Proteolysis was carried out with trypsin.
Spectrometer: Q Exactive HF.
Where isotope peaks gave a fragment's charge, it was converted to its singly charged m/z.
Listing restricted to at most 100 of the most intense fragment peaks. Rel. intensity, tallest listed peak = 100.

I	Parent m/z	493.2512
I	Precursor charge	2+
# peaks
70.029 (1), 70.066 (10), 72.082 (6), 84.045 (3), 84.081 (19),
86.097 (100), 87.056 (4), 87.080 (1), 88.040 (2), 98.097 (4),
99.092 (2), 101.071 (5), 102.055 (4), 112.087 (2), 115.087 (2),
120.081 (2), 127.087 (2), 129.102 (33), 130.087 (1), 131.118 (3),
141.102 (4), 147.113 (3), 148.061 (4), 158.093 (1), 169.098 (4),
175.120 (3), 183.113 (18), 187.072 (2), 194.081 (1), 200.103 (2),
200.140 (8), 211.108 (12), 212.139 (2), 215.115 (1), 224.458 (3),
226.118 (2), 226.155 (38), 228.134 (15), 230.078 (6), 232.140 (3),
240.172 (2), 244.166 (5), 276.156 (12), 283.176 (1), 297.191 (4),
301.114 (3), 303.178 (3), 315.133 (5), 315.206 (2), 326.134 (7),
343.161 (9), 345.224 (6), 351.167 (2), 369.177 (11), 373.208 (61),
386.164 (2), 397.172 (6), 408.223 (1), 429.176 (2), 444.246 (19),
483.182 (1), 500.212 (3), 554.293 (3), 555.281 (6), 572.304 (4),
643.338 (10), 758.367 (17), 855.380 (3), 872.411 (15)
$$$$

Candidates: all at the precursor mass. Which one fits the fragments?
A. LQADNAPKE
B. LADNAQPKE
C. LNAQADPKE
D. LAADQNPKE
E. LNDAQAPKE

LNDAQAPKE, labeled E.

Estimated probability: 0.99
Labelled peaks:
| m/z | ion |
|---|---|
| 70.07 | Imm-P |
| 84.05 | Imm-E-H2O |
| 84.08 | Imm-K-NH3 |
| 86.10 | Imm-L/I |
| 87.06 | Imm-N |
| 88.04 | Imm-D |
| 101.07 | Imm-Q |
| 102.06 | Imm-E |
| 141.10 | int. AP-CO |
| 148.06 | y(1)+ |
| 169.10 | int. AP |
| 187.07 | int. DA |
| 200.10 | int. AQ |
| 200.14 | a(2)+ |
| 211.11 | b(2)-NH3+ |
| 226.16 | int. PK |
| 228.13 | b(2)+ |
| 230.08 | int. ND |
| 276.16 | y(2)+ |
| 297.19 | int. APK |
| 301.11 | int. NDA |
| 326.13 | b(3)-NH3+ |
| 343.16 | b(3)+ |
| 373.21 | y(3)+ |
| 386.16 | int. DAQA |
| 397.17 | b(4)-NH3+ |
| 429.18 | int. NDAQ |
| 444.25 | y(4)+ |
| 554.29 | y(5)-H2O+ |
| 555.28 | y(5)-NH3+ |
| 572.30 | y(5)+ |
| 643.34 | y(6)+ |
| 758.37 | y(7)+ |
| 855.38 | y(8)-NH3+ |
| 872.41 | y(8)+ |